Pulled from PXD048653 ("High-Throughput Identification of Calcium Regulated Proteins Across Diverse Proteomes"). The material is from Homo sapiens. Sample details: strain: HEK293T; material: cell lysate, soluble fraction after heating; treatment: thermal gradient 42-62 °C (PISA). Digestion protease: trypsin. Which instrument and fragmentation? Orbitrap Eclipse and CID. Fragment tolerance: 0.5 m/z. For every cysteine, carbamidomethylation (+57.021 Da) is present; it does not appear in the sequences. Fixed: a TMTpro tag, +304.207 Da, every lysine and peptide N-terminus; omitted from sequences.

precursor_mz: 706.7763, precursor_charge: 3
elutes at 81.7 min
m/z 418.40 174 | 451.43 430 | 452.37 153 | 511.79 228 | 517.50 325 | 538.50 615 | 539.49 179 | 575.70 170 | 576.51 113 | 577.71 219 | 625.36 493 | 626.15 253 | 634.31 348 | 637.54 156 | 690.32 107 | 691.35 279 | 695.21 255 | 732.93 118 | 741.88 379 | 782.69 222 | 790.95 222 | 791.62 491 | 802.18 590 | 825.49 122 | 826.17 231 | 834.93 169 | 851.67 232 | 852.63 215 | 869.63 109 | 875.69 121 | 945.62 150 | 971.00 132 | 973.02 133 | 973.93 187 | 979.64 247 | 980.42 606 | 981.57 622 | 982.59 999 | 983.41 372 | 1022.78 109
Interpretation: AKLTMLNTVSK (confident, 99%)
Modifications: only the fixed ones
Formula: C76[13C]21H171N17[15N]6O25S
Intensity explained: 29%
Cleavages seen: 7 of 10
Source protein: Endophilin-A2 (SH3GL1, Q99961)
Position in protein: 66-76
Species: Homo sapiens
Observed mass: 2117.307 Da
Marked peaks: y1 (451.43) | y1 isotope (452.37) | y2 (538.50) | y2 isotope (539.49) | b5^2 (577.71) | b6^2 (634.31) | y3 (637.54) | b7^2 (691.35) | b8^2 (741.88) | b9^2 (790.95) | b10^2 (834.93) | b4 (1022.78)